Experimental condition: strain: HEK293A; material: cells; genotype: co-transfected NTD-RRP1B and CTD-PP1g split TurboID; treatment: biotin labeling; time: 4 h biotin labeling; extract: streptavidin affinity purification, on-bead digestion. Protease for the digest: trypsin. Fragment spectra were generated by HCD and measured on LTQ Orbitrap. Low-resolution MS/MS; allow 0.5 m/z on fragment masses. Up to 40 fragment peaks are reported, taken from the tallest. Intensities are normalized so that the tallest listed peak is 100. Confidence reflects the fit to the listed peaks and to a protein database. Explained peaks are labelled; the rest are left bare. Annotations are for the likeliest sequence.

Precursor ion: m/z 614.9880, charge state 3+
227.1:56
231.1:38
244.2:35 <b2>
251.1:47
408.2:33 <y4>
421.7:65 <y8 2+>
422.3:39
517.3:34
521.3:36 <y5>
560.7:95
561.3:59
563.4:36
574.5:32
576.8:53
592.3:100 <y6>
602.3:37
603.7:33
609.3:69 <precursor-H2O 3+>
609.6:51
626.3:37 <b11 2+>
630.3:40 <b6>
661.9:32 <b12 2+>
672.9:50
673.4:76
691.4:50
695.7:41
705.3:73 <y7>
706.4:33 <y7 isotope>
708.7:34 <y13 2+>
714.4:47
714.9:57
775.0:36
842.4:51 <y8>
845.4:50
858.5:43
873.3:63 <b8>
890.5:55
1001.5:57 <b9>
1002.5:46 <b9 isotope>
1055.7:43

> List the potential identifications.
SRPSMANEKHLALSSSK
Posterior probability: 99%

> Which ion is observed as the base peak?
It is y6 at m/z 592.3: the last 6 residues (ALSSSK), charge 1+.

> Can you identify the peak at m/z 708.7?
The annotation at m/z 708.7 is y13 2+, which stands for the last 13 residues (MANEKHLALSSSK), charge 2+.

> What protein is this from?
Protein SPT2 homolog (SPTY2D1, Q68D10), residues 265 to 281.

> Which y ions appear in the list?
y4, y5, y6, y7, y8 and y13.